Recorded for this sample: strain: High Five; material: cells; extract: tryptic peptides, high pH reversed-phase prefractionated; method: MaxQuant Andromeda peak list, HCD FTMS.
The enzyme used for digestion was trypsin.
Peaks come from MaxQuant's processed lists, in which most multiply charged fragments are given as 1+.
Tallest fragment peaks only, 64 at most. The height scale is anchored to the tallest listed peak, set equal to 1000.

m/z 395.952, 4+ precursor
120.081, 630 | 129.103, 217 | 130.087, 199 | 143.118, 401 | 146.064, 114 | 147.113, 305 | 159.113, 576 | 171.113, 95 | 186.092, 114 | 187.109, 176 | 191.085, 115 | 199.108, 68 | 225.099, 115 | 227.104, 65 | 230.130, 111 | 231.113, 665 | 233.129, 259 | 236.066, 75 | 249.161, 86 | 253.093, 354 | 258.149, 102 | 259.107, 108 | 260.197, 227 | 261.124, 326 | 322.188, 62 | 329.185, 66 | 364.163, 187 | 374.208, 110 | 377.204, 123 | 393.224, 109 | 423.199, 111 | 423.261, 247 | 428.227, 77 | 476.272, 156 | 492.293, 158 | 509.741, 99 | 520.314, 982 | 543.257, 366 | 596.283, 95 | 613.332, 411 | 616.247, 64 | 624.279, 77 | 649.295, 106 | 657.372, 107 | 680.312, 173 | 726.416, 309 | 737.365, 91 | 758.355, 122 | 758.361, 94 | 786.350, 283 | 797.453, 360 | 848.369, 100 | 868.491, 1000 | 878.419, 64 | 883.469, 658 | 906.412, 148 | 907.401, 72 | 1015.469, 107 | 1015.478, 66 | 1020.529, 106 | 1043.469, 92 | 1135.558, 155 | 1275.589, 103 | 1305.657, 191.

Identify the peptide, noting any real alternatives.
QFGIDHPEHPYIK (confidence 0.99)

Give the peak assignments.
520.314 → y4
883.469 → y7
120.081 → imm F
543.257 → b5-H2O
147.113 → y1
423.261 → y3
260.197 → y2
129.103 → y1-H2O
130.087 → y1-NH3
1305.657 → y11
364.163 → int HPE
680.312 → b6-H2O
1135.558 → y9
906.412 → b8-H2O
423.199 → int GIDH
374.208 → int PYI
259.107 → b2-NH3
657.372 → y5
1020.529 → y8
1043.469 → b9-H2O
737.365 → int PEHPYI
428.227 → b4-H2O
624.279 → int PEHPY
907.401 → b8-NH3

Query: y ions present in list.
y1, y2, y3, y4, y5, y7, y8, y9 and y11.

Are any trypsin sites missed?
No missed cleavages.

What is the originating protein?
Bifunctional 3'-phosphoadenosine 5'-phosphosulfate synthase isoform X1 (LOC113502400, A0A7E5WGC3, Trichoplusia ni), residues 367 to 379.